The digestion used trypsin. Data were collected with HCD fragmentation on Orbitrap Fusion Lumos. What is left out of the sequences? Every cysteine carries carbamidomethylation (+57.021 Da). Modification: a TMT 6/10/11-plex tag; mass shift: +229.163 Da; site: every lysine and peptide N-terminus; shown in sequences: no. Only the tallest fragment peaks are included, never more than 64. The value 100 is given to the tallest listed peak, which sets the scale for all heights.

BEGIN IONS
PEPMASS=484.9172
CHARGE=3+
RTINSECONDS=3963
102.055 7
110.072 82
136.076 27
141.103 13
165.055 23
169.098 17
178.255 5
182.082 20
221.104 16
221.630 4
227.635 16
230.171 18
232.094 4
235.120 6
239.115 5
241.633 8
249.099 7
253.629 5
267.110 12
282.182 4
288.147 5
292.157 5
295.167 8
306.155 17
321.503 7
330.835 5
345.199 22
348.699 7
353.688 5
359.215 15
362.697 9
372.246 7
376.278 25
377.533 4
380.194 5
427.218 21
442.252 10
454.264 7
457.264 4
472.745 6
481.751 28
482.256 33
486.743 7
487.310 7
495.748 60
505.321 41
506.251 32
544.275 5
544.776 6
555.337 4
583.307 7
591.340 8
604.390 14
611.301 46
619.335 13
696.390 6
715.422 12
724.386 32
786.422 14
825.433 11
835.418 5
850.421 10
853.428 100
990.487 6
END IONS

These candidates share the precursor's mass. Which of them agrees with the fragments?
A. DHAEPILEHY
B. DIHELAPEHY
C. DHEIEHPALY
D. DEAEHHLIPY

C, which is DHEIEHPALY. b and y ion matches: 4 for A, 4 for B, 14 for C and 2 for D.

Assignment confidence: 0.99
Peaks accounted for: 182.082 (y1), 295.167 (y2), 345.199 (b1), 482.256 (b2), 241.633 (b2++), 611.301 (b3), 306.155 (b3++), 724.386 (b4), 362.697 (b4++), 853.428 (b5), 427.218 (b5++), 990.487 (b6), 495.748 (b6++), 544.275 (b7++), 353.688 (b4-H2O++), 835.418 (b5-H2O), 486.743 (b6-H2O++), 454.264 (a2), 583.307 (a3), 696.390 (a4), 825.433 (a5), 141.103 (int. PA-CO), 169.098 (int. PA), 235.120 (int. HP), 239.115 (int. HE-CO), 249.099 (int. HE-H2O), 267.110 (int. HE), 282.182 (int. PAL), 380.194 (int. HEI), 102.055 (Imm-E), 110.072 (Imm-H), 136.076 (Imm-Y), 230.171 (tag ion), 544.776 (b7++ 13C)